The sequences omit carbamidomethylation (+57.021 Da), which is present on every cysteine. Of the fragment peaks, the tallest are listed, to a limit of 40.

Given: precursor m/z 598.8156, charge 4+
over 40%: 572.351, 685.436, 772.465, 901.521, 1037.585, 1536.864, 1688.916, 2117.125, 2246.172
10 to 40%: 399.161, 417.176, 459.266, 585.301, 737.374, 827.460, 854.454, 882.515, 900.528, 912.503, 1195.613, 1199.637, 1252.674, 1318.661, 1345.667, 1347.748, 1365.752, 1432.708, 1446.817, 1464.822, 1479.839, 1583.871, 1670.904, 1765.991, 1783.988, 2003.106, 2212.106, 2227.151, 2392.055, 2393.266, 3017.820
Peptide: none found
Precursor neutral mass: 2391.233 Da

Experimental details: The sample was taken from Mus musculus. Recorded for this sample: treatment: proximity-dependent biotinylation of Lima1 interactors; extract: anti-biotin antibody enrichment of biotinylated peptides. The proteins were cleaved with trypsin. Analysis was carried out on timsTOF Pro. Processing: isotope clusters collapsed and converted to charge 1; other peaks left as measured.